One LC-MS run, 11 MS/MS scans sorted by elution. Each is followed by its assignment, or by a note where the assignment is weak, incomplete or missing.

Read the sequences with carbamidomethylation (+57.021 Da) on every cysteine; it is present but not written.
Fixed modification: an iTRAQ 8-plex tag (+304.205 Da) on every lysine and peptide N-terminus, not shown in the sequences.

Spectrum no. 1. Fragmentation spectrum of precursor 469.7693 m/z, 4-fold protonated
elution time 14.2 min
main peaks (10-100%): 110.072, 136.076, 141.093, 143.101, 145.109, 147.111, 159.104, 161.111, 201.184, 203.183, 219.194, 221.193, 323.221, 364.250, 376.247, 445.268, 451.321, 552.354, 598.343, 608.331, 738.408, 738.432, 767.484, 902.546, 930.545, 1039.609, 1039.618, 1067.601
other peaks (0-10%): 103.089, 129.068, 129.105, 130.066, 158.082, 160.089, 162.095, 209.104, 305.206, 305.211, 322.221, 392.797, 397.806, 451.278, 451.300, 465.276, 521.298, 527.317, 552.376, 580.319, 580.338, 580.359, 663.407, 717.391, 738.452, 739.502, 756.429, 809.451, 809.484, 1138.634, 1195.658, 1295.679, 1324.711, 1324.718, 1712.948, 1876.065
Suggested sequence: ATFGPAFAAMRK
How sure: tentative, 45%
Other possibilities: none
Peaks accounted for: 305.211 whole tag, 376.247 b1, 451.321 y1, 465.276 precursor-H2O++++, 598.343 y8++, 738.452 y3, 809.484 y4, 1067.601 b8, 1138.634 b9, 1876.065 precursor

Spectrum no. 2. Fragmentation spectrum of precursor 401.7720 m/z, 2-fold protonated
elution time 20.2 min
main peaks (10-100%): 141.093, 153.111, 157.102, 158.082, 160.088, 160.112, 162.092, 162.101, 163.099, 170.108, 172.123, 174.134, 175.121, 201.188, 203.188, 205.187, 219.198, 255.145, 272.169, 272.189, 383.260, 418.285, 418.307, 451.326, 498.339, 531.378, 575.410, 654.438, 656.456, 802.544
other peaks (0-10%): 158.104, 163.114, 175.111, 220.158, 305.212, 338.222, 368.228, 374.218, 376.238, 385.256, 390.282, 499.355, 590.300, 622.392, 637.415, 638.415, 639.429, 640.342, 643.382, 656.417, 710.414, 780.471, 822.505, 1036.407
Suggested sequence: unassigned

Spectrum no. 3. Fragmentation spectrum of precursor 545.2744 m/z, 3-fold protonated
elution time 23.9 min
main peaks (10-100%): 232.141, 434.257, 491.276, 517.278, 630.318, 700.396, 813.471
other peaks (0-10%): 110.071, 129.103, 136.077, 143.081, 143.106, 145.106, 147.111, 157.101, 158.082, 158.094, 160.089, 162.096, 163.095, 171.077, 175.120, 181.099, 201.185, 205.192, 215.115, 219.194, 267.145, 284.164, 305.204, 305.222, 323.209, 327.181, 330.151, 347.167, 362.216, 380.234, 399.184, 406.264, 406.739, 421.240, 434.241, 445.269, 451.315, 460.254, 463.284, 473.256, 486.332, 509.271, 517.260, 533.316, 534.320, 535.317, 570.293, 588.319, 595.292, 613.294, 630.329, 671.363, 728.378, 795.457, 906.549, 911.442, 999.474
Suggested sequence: unknown

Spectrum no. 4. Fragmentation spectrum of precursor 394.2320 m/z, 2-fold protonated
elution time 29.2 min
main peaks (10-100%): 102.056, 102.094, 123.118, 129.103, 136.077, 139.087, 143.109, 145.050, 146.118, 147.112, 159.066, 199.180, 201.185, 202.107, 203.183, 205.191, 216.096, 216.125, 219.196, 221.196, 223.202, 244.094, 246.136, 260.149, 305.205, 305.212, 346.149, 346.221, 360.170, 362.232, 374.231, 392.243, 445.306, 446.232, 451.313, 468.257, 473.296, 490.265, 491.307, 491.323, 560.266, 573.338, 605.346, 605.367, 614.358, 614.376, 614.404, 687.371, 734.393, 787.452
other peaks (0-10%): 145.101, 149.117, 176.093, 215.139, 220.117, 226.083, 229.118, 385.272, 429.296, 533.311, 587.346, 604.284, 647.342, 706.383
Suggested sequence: unknown

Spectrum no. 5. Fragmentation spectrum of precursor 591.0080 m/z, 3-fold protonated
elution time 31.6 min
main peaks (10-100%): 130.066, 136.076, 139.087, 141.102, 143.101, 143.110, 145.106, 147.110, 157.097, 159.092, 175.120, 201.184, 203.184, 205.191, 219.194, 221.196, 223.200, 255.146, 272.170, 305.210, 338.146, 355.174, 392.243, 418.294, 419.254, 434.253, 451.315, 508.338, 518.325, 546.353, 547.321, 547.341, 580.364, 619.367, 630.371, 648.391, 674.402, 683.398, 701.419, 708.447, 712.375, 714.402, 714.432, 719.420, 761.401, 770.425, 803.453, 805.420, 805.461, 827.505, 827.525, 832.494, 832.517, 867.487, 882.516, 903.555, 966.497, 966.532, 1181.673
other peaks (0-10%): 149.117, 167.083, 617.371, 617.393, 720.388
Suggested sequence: none found

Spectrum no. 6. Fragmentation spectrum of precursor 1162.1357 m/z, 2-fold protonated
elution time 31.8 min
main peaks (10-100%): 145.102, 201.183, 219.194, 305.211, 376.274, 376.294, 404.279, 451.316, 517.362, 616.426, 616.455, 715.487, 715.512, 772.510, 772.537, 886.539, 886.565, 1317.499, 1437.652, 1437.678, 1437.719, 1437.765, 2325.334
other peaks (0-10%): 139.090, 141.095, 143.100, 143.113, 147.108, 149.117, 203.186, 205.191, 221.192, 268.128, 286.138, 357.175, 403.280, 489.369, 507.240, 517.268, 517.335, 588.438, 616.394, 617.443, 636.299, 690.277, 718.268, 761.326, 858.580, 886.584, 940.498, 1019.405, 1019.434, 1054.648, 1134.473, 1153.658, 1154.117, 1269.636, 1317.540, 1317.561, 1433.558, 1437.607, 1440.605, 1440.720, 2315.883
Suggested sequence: not identified

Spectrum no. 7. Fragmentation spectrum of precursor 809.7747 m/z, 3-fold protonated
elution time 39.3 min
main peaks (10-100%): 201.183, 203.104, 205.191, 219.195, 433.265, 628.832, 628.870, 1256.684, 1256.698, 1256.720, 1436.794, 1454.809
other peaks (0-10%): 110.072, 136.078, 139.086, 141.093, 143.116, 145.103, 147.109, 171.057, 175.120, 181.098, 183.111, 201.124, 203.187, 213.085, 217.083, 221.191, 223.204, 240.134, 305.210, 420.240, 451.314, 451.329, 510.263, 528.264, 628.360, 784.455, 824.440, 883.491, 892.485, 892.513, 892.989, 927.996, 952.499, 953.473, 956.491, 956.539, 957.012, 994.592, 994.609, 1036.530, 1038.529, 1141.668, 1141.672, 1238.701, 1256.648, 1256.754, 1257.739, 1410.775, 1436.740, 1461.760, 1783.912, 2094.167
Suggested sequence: no reliable match

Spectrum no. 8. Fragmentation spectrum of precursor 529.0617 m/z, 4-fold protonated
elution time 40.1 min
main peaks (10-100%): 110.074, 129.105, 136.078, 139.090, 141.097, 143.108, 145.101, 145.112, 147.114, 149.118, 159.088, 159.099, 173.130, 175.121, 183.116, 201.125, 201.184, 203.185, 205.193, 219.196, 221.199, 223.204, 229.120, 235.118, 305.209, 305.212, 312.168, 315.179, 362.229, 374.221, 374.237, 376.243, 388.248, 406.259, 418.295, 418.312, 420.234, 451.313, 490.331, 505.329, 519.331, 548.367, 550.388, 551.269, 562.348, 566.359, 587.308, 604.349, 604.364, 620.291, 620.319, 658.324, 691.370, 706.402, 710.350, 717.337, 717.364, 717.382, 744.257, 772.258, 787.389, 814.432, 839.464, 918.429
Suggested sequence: no reliable match

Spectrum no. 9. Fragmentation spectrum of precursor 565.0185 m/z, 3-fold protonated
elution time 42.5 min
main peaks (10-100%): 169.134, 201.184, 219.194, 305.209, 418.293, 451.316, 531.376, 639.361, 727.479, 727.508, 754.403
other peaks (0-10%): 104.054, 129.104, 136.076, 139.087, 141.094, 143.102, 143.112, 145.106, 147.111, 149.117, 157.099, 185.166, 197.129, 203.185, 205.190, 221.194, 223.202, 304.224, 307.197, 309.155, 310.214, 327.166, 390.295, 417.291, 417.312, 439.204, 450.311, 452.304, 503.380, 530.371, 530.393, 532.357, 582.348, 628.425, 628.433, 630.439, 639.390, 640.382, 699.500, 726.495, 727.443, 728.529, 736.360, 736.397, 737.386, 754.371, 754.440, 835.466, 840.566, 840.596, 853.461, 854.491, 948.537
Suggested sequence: not identified

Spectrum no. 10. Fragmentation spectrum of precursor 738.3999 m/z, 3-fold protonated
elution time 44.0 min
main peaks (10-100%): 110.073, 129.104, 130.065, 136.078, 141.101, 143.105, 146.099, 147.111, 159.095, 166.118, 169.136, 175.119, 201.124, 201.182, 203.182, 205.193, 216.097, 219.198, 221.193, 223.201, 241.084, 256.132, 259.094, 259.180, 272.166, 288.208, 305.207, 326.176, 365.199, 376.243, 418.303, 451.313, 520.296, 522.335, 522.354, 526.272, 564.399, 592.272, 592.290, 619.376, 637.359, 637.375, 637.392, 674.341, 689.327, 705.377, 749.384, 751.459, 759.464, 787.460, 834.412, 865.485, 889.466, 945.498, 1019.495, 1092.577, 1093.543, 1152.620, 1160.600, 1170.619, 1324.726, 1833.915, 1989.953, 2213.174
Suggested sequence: SQVVFSAEELIYPDRR
How sure: tentative, 45%
Other possibilities: none
Peaks accounted for: 136.078 Y immonium, 175.119 y1, 520.296 b2, 526.272 y4-NH3, 619.376 b3, 689.327 y5-NH3, 1152.620 b8, 2213.174 precursor

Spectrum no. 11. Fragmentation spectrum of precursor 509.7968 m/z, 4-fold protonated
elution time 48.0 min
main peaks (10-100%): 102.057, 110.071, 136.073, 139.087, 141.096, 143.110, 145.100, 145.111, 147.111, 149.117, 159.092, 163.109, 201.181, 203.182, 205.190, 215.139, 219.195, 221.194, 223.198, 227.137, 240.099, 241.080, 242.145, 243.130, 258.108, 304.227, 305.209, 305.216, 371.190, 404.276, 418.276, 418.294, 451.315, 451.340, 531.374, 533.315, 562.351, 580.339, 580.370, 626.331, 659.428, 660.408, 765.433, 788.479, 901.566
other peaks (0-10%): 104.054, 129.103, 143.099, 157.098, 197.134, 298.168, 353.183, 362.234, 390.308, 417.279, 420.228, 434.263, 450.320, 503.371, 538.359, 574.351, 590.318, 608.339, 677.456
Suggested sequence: LLEQLQEIGQEK
How sure: good, 85%
Other possibilities: none
Peaks accounted for: 305.209 whole tag, 371.190 internal LEQ, 390.308 a1, 418.294 b1, 451.315 y1, 531.374 b2, 562.351 y2-H2O, 580.370 y2, 660.408 b3, 765.433 y4, 788.479 b4, 901.566 b5

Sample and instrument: This one is from Felis catus. The sample: time: 7 days post-infection. Proteins were proteolysed with trypsin. Mass spectrometer used: TripleTOF 5600.